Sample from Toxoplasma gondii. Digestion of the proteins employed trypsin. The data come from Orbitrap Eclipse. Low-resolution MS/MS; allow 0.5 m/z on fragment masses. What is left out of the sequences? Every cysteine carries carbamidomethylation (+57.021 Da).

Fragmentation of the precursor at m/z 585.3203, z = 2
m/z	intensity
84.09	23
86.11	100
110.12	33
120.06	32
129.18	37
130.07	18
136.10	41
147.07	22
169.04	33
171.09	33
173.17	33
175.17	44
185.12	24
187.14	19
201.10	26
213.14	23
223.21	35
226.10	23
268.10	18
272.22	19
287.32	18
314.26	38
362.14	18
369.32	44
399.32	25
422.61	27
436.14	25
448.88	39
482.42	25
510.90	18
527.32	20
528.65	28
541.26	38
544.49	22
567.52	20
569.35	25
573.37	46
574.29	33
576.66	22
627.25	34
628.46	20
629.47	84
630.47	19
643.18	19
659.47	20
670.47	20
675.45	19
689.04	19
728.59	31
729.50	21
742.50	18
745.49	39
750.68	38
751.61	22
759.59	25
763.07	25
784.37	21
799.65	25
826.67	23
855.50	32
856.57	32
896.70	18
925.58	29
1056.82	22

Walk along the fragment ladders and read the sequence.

The precursor has m/z 585.3203 and charge 2+, which gives a neutral mass of 1168.626 Da.

Take water plus a proton (19.018) as the start and read the y series from the C-terminus:
y1 175.17: +156.15 = R
y2 272.22: +97.05 = P
y3 369.32: +97.10 = P
y4 482.42: +113.10 = L/I
y5 629.47: +147.05 = F
y6 728.59: +99.12 = V
y7 799.65: +71.06 = A
y8 896.70: +97.05 = P
Intact peptide (MH+) less the final y ion: 272.93 = maybe C(+57.02) + L/I, or S + W; order not shown

Result: <gap 272.93>PAVFLPPR, incomplete where a mass is shown. Leu and Ile weigh the same, so both are written L.

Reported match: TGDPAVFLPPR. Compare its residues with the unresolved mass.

272.93: TGD, 273.096 by calculation
Calculated mass 1168.624 Da; observed 1168.626 Da.

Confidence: very high
Peak identities: {"immonium L/I": 86.11, "immonium F": 120.06, "y1": 175.17, "y2": 272.22, "y3": 369.32, "y8++": 448.88, "y4": 482.42, "b6": 541.26, "p-H2O++": 576.66, "y5": 629.47, "y5 iso1": 630.47, "b7-H2O": 670.47, "y6": 728.59, "y7": 799.65, "y8": 896.70}